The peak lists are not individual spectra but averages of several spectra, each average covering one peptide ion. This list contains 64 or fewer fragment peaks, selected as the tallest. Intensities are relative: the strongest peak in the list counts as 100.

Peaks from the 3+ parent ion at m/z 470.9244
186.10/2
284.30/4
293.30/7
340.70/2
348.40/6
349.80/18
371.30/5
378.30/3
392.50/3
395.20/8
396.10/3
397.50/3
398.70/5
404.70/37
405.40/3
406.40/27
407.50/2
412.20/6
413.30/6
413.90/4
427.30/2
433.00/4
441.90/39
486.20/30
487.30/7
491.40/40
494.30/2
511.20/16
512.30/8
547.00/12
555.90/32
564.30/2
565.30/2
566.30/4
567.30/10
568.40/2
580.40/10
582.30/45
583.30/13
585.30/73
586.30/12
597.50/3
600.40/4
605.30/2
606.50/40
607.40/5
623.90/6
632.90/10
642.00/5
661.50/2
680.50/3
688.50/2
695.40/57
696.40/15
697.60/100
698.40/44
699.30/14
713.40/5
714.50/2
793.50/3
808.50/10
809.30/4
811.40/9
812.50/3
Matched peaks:
- 486.20: y4
- 585.30: y5 +V
- 349.80: y6++ +L
- 811.40: y7 +L
- 406.40: y7++
- 441.90: y8++ +A
- 491.40: y9++ +V
- 555.90: y10++ +E
- 606.50: y11++ +T
- 642.00: y12++ +A
- 600.40: b6
- 713.40: b7 +L
- 567.30: y5-H2O
- 547.00: y10-H2O++
- 412.20: b4-H2O
- 511.20: b5-H2O
- 808.50: b8-H2O
- 580.40: b11-H2O++
- 404.70: y11+++ or b8-H2O++
- 632.90: b12++ or y12-H2O++
- 487.30: y4 isotope
- 568.40: y5-H2O isotope
- 586.30: y5 isotope
- 714.50: b7 isotope
- 812.50: y7 isotope
Peptide: QATEVALLVDHSK 99%
PTMs: none; Formula: C61H103N17O21; Backbone bonds with an ion: 9 of 12; Source protein: Uncharacterized HTH-type transcriptional regulator YdjF (ydjF, P77721); Protein positions: 199-211; Stretches of unproven order: D10-K13

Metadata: Derived from Escherichia coli. The data were collected using CID fragmentation. Fragments were measured at unit resolution, so match them within 0.5 m/z.